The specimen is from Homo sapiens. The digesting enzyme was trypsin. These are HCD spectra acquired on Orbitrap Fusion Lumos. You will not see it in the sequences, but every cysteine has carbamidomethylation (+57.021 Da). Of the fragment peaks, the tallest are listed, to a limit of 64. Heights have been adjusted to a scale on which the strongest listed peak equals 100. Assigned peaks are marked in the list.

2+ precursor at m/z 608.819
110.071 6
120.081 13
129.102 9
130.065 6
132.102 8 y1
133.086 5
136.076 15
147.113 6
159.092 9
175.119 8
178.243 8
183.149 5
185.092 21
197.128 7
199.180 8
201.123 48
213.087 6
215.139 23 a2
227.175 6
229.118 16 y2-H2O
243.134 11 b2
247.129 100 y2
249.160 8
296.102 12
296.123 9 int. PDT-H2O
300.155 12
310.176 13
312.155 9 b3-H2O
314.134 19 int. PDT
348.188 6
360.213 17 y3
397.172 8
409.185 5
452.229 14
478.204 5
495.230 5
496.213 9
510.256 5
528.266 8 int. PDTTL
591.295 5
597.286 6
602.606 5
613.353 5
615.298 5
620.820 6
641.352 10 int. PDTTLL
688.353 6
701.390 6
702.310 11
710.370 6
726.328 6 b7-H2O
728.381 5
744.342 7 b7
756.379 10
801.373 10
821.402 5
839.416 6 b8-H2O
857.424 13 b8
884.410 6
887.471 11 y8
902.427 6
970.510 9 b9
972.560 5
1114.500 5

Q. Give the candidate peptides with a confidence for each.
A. EISPDTTLLDL
How sure: 0.99

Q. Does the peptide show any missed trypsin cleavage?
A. Zero.

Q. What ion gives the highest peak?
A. The m/z 247.129 peak is y2, meaning the last 2 residues (DL), charge 1+.

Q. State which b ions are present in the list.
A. b2, b7, b8 and b9.

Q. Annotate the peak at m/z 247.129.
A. m/z 247.129 is labelled y2, which refers to the last 2 residues (DL), charge 1+.